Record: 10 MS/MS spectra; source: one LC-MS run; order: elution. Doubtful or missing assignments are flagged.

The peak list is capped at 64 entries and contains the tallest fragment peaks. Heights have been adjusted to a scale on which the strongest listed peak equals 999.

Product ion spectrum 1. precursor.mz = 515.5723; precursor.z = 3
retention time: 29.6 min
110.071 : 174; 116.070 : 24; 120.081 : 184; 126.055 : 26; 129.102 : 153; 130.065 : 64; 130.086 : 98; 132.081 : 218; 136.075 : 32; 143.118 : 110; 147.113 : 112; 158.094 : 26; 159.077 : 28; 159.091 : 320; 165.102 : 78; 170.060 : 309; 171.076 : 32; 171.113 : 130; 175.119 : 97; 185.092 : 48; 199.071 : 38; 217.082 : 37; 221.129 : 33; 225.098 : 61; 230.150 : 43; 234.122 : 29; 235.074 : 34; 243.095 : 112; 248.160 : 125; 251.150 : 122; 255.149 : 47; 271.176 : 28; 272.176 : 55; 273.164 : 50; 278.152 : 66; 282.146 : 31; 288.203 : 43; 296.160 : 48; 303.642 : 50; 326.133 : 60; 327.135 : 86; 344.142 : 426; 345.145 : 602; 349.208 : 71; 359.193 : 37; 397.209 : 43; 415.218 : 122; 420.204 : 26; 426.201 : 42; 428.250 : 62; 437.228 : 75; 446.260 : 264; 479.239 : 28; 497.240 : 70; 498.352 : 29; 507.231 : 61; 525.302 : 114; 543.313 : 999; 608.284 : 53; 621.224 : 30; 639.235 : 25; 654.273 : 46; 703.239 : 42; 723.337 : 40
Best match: WLHSM[Oxidation]TDDPPTTK (confidence 99%)
Modifications: oxidation on M5; Molecular formula: C67H101N17O23S; Share of listed intensity explained: 42%
Peak assignments:
- 147.11: y(1)
- 248.16: y(2)
- 349.21: y(3)
- 446.26: y(4)
- 543.31: y(5)
- 437.23: b(3)
- 129.10: y(1)-H2O
- 130.09: y(1)-NH3
- 230.15: y(2)-H2O
- 116.07: y(2)-NH3^2
- 428.25: y(4)-H2O
- 525.30: y(5)-H2O
- 272.18: a(2)
- 278.15: int PPT-H2O
- 296.16: int PPT
- 397.21: int PPTT
- 110.07: H immonium
- 159.09: W immonium

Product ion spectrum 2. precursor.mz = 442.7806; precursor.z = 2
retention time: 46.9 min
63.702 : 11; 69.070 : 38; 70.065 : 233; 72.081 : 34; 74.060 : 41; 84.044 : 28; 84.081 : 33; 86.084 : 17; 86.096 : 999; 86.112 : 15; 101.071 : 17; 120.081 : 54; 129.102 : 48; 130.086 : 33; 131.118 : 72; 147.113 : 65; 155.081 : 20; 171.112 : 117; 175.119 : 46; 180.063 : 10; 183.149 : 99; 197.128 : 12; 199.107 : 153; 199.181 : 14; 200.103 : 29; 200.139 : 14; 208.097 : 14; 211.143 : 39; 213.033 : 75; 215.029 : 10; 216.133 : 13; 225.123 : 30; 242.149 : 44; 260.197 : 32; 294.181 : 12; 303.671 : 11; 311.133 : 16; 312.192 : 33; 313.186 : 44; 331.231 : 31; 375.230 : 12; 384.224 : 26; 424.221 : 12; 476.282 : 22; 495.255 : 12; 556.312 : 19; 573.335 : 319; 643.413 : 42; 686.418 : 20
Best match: IQAQLALK (confidence 65%) or anything else (confidence 35%)
Peak assignments:
- 147.11: y(1)
- 260.20: y(2)
- 331.23: y(3)
- 643.41: y(6)
- 242.15: b(2)
- 313.19: b(3)
- 129.10: y(1)-H2O
- 130.09: y(1)-NH3
- 225.12: b(2)-NH3
- 424.22: b(4)-NH3
- 200.10: int QA
- 384.22: int AQLA
- 84.04: Q-NH3 immonium
- 84.08: K-NH3 immonium
- 86.10: L/I immonium
- 101.07: Q immonium

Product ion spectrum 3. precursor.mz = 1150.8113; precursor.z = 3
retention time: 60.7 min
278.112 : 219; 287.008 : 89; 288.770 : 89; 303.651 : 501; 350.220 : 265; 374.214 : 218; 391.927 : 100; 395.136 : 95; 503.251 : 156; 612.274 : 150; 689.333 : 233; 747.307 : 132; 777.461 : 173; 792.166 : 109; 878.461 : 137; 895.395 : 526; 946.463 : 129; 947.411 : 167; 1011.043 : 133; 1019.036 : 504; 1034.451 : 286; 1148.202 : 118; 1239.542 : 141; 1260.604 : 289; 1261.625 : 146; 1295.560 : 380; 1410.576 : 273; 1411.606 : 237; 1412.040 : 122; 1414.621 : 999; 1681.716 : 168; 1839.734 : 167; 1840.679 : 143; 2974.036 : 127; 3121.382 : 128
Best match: YNAESTERESQDTVAENDDGGFSEEWEAQR isolated at M+1 (confidence 90%)
Modifications: none; Molecular formula: C141H205N41O61; Share of listed intensity explained: 31%
Peak assignments:
- 374.21: y(3)
- 503.25: y(4)
- 689.33: y(5)
- 947.41: y(7)
- 1034.45: y(8)
- 1839.73: y(16)
- 278.11: b(2)
- 1295.56: b(11)
- 1410.58: b(12)
- 1681.72: b(15)
- 747.31: b(13)-H2O^2

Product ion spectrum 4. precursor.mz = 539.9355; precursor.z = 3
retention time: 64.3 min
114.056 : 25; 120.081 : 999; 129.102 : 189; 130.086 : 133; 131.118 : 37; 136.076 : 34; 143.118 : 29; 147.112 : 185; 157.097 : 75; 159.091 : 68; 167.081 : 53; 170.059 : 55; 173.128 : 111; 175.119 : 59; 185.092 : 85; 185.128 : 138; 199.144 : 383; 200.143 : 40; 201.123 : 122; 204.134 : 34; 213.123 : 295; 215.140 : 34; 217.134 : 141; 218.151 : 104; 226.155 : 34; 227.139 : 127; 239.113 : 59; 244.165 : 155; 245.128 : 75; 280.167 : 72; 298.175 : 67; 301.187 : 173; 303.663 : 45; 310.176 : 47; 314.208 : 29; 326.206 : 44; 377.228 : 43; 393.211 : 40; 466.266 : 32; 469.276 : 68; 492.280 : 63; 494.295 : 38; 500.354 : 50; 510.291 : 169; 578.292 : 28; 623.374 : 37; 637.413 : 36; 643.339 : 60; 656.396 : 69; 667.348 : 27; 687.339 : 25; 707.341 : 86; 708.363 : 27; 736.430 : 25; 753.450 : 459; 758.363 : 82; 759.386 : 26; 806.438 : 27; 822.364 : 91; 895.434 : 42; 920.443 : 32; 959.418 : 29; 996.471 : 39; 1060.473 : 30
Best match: FPSLLTHN[Deamidated]ENM[Oxidation]VAK (confidence 98%)
Modifications: deamidation on N8 and oxidation on M11; Molecular formula: C71H112N18O23S; Share of listed intensity explained: 42%
Peak assignments:
- 147.11: y(1)
- 218.15: y(2)
- 578.29: y(5)
- 707.34: y(6)
- 822.36: y(7)
- 959.42: y(8)
- 1060.47: y(9)
- 687.34: y(12)^2
- 245.13: b(2)
- 129.10: y(1)-H2O
- 130.09: y(1)-NH3
- 201.12: y(2)-NH3
- 643.34: y(6)-CH4SO
- 758.36: y(7)-CH4SO
- 996.47: y(9)-CH4SO
- 217.13: a(2)
- 280.17: int PSL-H2O
- 298.18: int PSL
- 314.21: int SLL
- 120.08: F immonium

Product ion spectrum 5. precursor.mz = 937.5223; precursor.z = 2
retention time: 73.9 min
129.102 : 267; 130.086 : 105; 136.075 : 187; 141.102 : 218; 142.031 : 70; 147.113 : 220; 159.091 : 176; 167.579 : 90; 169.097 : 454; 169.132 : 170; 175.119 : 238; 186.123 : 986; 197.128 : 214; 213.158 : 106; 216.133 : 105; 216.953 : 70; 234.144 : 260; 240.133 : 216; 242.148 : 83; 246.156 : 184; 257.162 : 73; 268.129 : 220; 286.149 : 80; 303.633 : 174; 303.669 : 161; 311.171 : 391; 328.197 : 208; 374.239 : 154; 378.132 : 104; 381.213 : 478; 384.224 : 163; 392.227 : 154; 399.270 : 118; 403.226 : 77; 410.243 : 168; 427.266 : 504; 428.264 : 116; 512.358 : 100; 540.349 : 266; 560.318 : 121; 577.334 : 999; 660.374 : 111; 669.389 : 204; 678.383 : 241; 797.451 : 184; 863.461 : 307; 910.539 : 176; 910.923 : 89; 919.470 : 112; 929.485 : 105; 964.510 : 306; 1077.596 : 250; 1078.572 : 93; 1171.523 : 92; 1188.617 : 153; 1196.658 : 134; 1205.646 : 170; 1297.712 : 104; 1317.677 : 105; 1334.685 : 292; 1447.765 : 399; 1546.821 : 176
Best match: AAK[Carbamidomethyl]VLEQLTGQTPVFSK (confidence 60%) or [Carbamidomethyl]-AAKVLEQLTGQTPVFSK (confidence 10%) or anything else (confidence 30%)
Too few site-determining ions to place the modification firmly.
Peak assignments (first sequence):
- 147.11: y(1)
- 234.14: y(2)
- 381.21: y(3)
- 577.33: y(5)
- 678.38: y(6)
- 863.46: y(8)
- 964.51: y(9)
- 1077.60: y(10)
- 1205.65: y(11)
- 1334.69: y(12)
- 1447.77: y(13)
- 328.20: b(3)
- 427.27: b(4)
- 540.35: b(5)
- 669.39: b(6)
- 797.45: b(7)
- 910.54: b(8)
- 1196.66: b(11)
- 1297.71: b(12)
- 129.10: y(1)-H2O
- 130.09: y(1)-NH3
- 216.13: y(2)-H2O
- 660.37: y(6)-H2O
- 1188.62: y(11)-NH3
- 1317.68: y(12)-NH3
- 311.17: b(3)-NH3
- 410.24: b(4)-NH3
- 399.27: a(4)
- 512.36: a(5)
- 169.13: int PV-CO
- 197.13: int PV
- 213.16: int VL
- 242.15: int QL
- 257.16: int AK[Carbamidomethyl]

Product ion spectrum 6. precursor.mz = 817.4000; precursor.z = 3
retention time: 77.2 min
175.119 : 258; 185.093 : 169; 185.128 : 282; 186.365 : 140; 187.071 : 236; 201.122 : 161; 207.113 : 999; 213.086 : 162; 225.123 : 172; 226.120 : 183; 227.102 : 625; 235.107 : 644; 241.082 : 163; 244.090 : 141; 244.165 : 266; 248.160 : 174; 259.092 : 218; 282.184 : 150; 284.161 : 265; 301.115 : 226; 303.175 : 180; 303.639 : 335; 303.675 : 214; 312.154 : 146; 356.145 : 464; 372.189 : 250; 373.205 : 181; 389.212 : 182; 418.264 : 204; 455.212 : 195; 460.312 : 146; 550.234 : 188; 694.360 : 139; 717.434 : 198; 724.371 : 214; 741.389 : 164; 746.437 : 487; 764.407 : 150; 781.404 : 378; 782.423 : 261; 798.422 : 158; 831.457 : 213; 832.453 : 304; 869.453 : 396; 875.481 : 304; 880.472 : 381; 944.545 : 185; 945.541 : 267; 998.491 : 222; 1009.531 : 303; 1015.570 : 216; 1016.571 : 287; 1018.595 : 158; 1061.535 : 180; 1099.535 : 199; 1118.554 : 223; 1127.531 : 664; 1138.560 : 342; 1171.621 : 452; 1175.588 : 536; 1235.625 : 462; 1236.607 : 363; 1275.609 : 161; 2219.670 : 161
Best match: EGVRDLAGAEEFGGGEEGTGLTGIK isolated at M+1 (confidence 99%)
Modifications: none; Molecular formula: C103H165N29O40; Share of listed intensity explained: 28%
Peak assignments:
- 418.26: y(4)
- 746.44: y(8)
- 875.48: y(9)
- 1061.54: y(11)
- 1118.55: y(12)
- 1175.59: y(13)
- 187.07: b(2)
- 741.39: b(7)
- 798.42: b(8)
- 869.45: b(9)
- 998.49: b(10)
- 1127.53: b(11)
- 201.12: y(4)-NH3^2
- 724.37: b(7)-NH3
- 1099.54: a(11)
- 244.09: int GGE
- 301.12: int GGGE
- 373.21: int TGLT

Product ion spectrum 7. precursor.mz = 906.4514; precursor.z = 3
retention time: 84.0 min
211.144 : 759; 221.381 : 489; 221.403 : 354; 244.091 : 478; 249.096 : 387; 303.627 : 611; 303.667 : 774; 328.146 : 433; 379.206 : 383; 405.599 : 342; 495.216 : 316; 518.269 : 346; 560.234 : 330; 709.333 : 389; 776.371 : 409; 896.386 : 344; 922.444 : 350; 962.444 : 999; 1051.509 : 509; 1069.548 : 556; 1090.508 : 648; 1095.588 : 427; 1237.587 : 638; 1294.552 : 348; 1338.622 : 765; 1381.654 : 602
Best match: QLHEFAITEPLVTFQGETENREK isolated at M+1 (confidence 85%) or anything else (confidence 15%)
Modifications: none; Molecular formula: C120H186N32O40; Share of listed intensity explained: 41%
Peak assignments:
- 962.44: y(8)
- 1090.51: y(9)
- 1237.59: y(10)
- 1338.62: y(11)
- 379.21: b(3)
- 1069.55: b(9)
- 709.33: b(6)-NH3
- 1051.51: b(9)-H2O
- 328.15: int TEP

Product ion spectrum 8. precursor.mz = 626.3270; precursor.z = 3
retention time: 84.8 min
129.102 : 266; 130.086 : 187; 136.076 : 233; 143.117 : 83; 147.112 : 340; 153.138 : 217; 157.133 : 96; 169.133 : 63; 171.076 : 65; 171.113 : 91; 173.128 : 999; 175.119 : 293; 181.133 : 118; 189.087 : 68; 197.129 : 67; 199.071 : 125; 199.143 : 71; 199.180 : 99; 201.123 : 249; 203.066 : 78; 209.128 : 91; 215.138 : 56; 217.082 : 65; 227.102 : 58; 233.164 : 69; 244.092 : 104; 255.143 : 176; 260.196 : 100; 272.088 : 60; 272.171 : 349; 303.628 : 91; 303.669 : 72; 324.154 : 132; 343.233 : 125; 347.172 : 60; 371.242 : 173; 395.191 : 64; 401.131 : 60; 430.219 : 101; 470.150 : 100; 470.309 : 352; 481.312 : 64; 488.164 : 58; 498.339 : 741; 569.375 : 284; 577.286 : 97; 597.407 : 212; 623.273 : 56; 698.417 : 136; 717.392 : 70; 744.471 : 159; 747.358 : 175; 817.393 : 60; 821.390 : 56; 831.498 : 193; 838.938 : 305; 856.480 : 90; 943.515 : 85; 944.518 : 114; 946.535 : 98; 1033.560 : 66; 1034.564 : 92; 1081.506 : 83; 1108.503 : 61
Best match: TVNELQNLSSAEVVVPR and a sodium ion in place of a proton (+21.982 Da), position not fixed by the fragments (confidence 90%)
Peak assignments:
- 175.12: y(1)
- 272.17: y(2)
- 371.24: y(3)
- 470.31: y(4)
- 569.38: y(5)
- 698.42: y(6)
- 856.48: y(8)
- 943.52: y(9)
- 838.94: y(15)^2
- 201.12: b(2)
- 821.39: b(7)
- 1108.50: b(10)
- 255.14: y(2)-NH3
- 173.13: a(2)

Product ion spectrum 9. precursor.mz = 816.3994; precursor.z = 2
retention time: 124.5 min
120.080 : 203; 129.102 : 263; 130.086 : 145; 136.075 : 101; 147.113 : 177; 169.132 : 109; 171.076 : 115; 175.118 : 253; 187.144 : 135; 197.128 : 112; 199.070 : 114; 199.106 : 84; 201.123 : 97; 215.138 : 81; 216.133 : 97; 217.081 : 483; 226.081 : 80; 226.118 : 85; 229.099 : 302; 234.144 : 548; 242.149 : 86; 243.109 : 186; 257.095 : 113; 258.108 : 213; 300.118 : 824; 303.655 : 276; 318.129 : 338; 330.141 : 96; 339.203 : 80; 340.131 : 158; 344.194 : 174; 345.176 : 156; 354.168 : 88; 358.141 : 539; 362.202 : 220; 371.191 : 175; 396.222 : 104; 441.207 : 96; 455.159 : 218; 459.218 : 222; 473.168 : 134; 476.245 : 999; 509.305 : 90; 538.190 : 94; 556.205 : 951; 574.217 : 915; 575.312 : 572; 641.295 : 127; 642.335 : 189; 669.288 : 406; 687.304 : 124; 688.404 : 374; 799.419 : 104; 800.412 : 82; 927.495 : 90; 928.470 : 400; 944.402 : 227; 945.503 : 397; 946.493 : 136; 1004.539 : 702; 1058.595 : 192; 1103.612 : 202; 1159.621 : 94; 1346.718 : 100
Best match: C[Pyro-carbamidomethyl]ITDTLQELVNQSK (confidence 75%) or anything else (confidence 25%)
Peak assignments:
- 147.11: y(1)
- 234.14: y(2)
- 362.20: y(3)
- 476.25: y(4)
- 575.31: y(5)
- 688.40: y(6)
- 945.50: y(8)
- 1058.60: y(9)
- 1159.62: y(10)
- 257.10: b(2)
- 358.14: b(3)
- 473.17: b(4)
- 574.22: b(5)
- 687.30: b(6)
- 944.40: b(8)
- 129.10: y(1)-H2O
- 130.09: y(1)-NH3
- 216.13: y(2)-H2O
- 344.19: y(3)-H2O
- 345.18: y(3)-NH3
- 459.22: y(4)-NH3
- 799.42: y(7)-H2O
- 800.41: y(7)-NH3
- 927.50: y(8)-H2O
- 928.47: y(8)-NH3
- 340.13: b(3)-H2O
- 455.16: b(4)-H2O
- 556.21: b(5)-H2O
- 669.29: b(6)-H2O
- 229.10: a(2)
- 187.14: int IT-CO
- 197.13: int IT-H2O
- 199.07: int TD-H2O
- 215.14: int IT
- 217.08: int TD
- 242.15: int LQ
- 243.11: int NQ
- 258.11: int QE
- 300.12: int TDT-H2O
- 318.13: int TDT
- 330.14: int NQS
- 371.19: int LQE

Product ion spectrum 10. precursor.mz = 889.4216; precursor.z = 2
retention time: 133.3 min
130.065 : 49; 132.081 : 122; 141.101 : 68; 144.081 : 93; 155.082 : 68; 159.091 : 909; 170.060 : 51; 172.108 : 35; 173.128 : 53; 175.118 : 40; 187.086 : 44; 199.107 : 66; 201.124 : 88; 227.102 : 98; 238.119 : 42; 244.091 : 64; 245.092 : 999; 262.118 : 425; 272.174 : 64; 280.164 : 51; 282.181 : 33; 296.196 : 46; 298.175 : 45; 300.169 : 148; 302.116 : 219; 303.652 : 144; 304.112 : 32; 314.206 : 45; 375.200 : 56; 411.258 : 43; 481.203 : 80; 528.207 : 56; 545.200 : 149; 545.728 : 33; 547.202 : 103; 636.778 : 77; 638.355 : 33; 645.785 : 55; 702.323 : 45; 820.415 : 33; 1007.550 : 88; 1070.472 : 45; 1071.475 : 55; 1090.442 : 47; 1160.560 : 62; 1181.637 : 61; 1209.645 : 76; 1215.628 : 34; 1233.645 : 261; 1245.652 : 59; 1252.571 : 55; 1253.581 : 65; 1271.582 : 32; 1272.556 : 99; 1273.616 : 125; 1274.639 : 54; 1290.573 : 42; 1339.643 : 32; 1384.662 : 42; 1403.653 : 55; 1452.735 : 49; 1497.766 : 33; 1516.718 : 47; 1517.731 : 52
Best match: GADPGM[Oxidation]PEPTVLSLLWG, carrying a sodium ion in place of a proton (+21.982 Da) at an undetermined site (confidence 40%) or anything else (confidence 60%)
Peak assignments:
- 262.12: y(2)
- 375.20: y(3)
- 1233.65: y(11)
- 244.09: b(3)
- 545.20: b(6)
- 1090.44: b(11)
- 1290.57: b(13)
- 1403.65: b(14)
- 1516.72: b(15)
- 1215.63: y(11)-H2O
- 481.20: b(6)-CH4SO
- 1272.56: b(13)-H2O
- 1339.64: b(14)-CH4SO
- 1452.74: b(15)-CH4SO
- 280.16: int PTV-H2O
- 296.20: int TVL-H2O
- 298.18: int PTV
- 302.12: int PGM[Oxidation]
- 314.21: int TVL
- 411.26: int PTVL
- 159.09: W immonium
- 1517.73: b(15) M+1

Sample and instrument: Species in the dataset: Caenorhabditis elegans and Homo sapiens. Cleaved with trypsin. Spectra were recorded on Q Exactive HF using HCD fragmentation.